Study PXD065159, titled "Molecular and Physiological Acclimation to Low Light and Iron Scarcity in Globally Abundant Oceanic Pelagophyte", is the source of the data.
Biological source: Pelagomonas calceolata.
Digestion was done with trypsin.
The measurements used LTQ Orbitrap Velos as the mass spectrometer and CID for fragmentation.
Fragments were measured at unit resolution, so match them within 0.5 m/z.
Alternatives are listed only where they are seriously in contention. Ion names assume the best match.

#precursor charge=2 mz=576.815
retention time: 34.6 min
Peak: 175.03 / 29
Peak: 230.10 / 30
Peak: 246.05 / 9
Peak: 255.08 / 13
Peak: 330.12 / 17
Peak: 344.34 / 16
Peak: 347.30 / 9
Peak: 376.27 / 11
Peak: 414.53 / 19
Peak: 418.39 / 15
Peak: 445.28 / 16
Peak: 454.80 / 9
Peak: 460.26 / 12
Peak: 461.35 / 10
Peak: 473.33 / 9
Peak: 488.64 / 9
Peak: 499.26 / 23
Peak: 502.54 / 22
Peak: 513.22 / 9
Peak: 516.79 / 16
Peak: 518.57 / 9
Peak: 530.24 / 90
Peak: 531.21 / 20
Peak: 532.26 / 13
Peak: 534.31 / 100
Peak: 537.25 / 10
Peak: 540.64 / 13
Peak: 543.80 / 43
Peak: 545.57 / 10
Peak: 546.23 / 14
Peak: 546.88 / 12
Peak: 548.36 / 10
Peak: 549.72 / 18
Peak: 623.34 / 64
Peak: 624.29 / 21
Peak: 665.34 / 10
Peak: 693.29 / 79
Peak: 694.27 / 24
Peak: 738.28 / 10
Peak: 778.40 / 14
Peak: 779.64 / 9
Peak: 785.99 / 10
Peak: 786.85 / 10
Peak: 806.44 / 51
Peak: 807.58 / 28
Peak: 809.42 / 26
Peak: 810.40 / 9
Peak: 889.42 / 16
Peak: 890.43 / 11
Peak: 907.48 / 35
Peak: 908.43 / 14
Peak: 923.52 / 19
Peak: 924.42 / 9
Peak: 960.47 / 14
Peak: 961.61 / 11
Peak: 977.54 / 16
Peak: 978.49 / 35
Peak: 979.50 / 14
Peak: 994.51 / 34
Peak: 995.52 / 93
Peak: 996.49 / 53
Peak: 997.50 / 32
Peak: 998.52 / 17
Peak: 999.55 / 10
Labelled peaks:
175.03: y1 +R
246.05: y2 +A
347.30: y3 +T
460.26: y4 +I
623.34: y5 +Y
809.42: y7 +GE
344.34: b1 +(tmt)-N
530.24: b3 +GE
693.29: b4 +Y
806.44: b5 +I
907.48: b6 +T
978.49: b7 +A
330.12: y3-NH3
513.22: b3-NH3
889.42: b6-H2O
960.47: b7-H2O
665.34: a4
531.21: b3 isotope
624.29: y5 isotope
694.27: b4 isotope
807.58: b5 isotope
810.40: y7 isotope
908.43: b6 isotope
979.50: b7 isotope
Best candidate: (tmt)-NGEYITAR
Conf.: confident
Formula: C47[13C]4H82N13[15N]O16; Calculated monoisotopic mass: 1151.6138 Da; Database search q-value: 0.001; From protein: subtilisin (PECAL_3P14610, A0A8J2SES2); Stretches of unproven order: G2-E3